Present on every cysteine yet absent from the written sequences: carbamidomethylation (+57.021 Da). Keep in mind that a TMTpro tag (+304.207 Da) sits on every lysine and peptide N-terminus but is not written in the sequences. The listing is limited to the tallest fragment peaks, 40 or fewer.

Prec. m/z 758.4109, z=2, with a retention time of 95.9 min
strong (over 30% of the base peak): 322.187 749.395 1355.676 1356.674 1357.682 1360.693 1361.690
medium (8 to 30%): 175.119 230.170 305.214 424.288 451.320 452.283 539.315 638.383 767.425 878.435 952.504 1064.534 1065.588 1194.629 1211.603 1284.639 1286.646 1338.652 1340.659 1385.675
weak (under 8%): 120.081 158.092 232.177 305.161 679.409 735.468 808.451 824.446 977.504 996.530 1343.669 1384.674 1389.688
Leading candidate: FSVEGQLEFR
ID confidence: high
Close rivals: none in contention
Modified residues: only the fixed ones; Calculated monoisotopic mass: 1514.8054 Da; Intensity explained: 37%; Bonds covered: 9 of 9; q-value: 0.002; Cleavage: one end was not made by the enzyme; Order taken from the database: none
Matched peaks: 175.12: y1 | 322.19: y2 | 749.40: y6 | 878.44: y7 | 977.50: y8 | 1064.53: y9 | 452.28: b1 | 539.32: b2 | 638.38: b3 | 767.43: b4 | 824.45: b5 | 952.50: b6 | 1065.59: b7 | 1194.63: b8 | 158.09: y1-NH3 | 305.16: y2-NH3 | 424.29: a1 | 120.08: F immonium | 305.21: cleaved tag

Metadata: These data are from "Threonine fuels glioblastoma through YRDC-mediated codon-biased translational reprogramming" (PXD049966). The sample was prepared from Homo sapiens. The sample: strain: GSC456; material: glioblastoma stem cells; health: glioblastoma; fraction: 04. Cleaved with trypsin. Acquisition details: instrument Orbitrap Fusion Lumos, fragmentation HCD.